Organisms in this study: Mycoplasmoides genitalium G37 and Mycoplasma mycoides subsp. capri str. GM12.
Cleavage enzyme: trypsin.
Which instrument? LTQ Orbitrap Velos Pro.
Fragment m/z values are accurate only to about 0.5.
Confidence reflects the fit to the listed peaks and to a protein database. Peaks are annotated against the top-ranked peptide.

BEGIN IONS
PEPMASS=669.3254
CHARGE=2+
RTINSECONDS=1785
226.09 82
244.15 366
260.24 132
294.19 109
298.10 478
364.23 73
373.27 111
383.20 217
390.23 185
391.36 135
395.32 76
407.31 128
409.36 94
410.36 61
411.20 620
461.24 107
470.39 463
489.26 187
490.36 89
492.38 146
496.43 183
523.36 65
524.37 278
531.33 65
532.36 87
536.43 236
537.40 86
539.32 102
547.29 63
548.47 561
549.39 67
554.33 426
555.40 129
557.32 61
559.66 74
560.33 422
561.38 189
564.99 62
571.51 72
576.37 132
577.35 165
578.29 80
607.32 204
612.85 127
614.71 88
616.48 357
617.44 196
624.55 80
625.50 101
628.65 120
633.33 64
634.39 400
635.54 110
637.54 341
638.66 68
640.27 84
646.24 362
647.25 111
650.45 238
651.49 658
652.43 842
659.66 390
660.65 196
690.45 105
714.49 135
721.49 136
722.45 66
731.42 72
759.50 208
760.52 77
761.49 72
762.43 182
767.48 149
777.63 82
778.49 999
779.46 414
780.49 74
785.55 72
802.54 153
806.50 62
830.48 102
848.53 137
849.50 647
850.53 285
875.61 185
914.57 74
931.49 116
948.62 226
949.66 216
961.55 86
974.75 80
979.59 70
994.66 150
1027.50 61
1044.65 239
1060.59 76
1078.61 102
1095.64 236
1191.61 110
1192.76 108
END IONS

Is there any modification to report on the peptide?
Yes (oxidation on M3 and oxidation on M11).

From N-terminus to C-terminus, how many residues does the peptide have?
The peptide is 12 residues long.

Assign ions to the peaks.
778.49  y7
849.50  y8
548.47  y10++
560.33  b5
779.46  y7 isotope
850.53  y8 isotope
1044.65  b10
1095.64  y10
536.43  y4
948.62  y9
607.32  y5
561.38  b5 isotope
489.26  b4
390.23  b3
802.54  b8
721.49  y6
714.49  b7-NH3
407.31  y3
612.85  y11++
931.49  b9
1191.61  b11
294.19  y2
1078.61  y10-NH3
532.36  a5
537.40  y4 isotope
914.57  b9-NH3
731.42  b7
785.55  b8-NH3
722.45  y6 isotope
1027.50  b10-NH3

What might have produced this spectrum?
LEM(ox)VAGNAEIM(ox)K (confident)

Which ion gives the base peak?
m/z 778.49: y7, the last 7 residues (GNAEIMK), charge 1+.

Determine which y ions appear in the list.
y2, y3, y4, y5, y6, y7, y8, y9, y10 and y11.

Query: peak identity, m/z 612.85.
The ion observed at m/z 612.85 is y11++. It represents the last 11 residues (EMVAGNAEIMK), charge 2+.